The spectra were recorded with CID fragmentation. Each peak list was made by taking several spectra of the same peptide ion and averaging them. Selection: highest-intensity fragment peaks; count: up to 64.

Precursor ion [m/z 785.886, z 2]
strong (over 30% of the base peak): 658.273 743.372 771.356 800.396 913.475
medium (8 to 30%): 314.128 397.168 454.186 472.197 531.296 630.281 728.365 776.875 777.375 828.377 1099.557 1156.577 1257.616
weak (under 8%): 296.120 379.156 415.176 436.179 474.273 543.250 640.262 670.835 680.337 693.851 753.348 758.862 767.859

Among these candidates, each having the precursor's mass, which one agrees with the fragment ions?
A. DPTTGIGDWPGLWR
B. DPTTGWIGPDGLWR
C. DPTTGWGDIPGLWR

The peptide is DPTTGWIGPDGLWR (B). b and y ions matched to peaks: 9 for A, 15 for B and 11 for C.

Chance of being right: 99%
Fragment assignments: y3 474.273; y4 531.296; y6 743.372; y7 800.396; y8 913.475; y9 1099.557; y10 1156.577; y11 1257.616; y13++ 728.365; b3 314.128; b4 415.176; b5 472.197; b6 658.273; b7 771.356; b8 828.377; y12-H2O++ 670.835; b3-H2O 296.120; b4-H2O 397.168; b5-H2O 454.186; b6-H2O 640.262; b7-H2O 753.348; a6 630.281; parent-H2O++ 776.875; int(PTTGW) 543.250; parent-H2O++ iso1 777.375